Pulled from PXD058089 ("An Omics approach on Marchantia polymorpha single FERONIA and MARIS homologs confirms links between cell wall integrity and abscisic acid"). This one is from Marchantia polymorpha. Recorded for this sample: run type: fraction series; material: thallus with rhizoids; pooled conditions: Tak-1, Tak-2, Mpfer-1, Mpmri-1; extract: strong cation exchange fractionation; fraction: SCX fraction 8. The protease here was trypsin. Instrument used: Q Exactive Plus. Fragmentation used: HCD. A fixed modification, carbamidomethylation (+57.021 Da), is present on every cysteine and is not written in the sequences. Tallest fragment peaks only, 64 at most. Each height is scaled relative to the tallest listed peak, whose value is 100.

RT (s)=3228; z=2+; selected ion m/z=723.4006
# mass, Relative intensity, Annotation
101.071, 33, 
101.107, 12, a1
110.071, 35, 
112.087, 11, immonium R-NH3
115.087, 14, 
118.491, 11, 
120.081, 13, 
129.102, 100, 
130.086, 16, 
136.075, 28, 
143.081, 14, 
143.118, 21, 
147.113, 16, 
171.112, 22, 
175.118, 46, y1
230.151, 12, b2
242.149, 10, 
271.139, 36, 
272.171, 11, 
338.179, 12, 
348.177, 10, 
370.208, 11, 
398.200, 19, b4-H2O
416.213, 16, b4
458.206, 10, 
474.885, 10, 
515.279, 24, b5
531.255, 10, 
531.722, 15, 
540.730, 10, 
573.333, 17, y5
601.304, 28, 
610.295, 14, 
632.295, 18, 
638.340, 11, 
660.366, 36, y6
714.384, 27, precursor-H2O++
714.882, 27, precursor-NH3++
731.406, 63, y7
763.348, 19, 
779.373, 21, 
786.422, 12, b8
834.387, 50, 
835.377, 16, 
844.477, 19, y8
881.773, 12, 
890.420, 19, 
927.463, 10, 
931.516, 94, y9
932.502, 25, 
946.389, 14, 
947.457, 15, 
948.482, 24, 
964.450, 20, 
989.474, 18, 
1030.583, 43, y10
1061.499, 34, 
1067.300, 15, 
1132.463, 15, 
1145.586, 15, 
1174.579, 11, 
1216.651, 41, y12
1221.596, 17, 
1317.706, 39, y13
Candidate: KTADVSIASPLSTR (firm, 99%)
Modifications: none; Chemical formula: C61H108N18O22; Theoretical neutral mass: 1444.7886 Da; Precursor error: -1.3 ppm; Share of listed intensity explained: 38%; Cleavages seen: 9 of 13; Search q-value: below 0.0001; Residues the ladder does not order: A3-D4, P10-T13